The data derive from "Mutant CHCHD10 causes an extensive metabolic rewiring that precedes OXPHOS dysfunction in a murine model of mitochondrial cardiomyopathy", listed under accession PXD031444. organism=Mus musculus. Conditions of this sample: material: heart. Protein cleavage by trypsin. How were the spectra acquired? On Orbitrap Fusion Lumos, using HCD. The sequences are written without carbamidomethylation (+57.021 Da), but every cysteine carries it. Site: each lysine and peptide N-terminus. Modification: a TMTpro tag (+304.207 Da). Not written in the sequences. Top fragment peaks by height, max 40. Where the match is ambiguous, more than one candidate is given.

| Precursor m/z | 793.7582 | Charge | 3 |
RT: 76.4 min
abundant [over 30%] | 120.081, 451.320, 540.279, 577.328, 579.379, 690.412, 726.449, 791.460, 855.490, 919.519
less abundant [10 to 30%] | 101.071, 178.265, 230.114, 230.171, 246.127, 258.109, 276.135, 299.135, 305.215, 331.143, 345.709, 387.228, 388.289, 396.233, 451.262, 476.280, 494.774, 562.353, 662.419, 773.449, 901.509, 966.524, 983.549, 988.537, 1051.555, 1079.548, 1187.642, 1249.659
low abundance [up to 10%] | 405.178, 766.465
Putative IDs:
1. GNTLTQCLGFQEFQK	firm, 99%
Mods: only the fixed ones
Backbone bonds with an ion: 13 of 14
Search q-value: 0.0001
From protein: Spectrin beta chain, erythrocytic (Sptb, P15508)
Protein positions: 1153-1167
Protein's organism: Mus musculus
Measured neutral mass: 2378.253 Da
Ion assignments: 101.071 -> Q immonium | 120.081 -> F immonium | 230.114 -> internal TQ | 258.109 -> internal QE | 276.135 -> internal FQ | 305.215 -> cleaved tag | 331.143 -> internal CLG | 405.178 -> internal FQE | 451.320 -> y1 | 476.280 -> b2 | 562.353 -> y2-NH3 | 577.328 -> b3 | 579.379 -> y2 | 662.419 -> a4 | 690.412 -> b4 | 726.449 -> y3 | 773.449 -> b5-H2O | 791.460 -> b5 | 855.490 -> y4 | 901.509 -> b6-H2O | 919.519 -> b6 | 966.524 -> y5-NH3 | 983.549 -> y5 | 1051.555 -> a7 | 1079.548 -> b7 | 1187.642 -> y7 | 1249.659 -> b9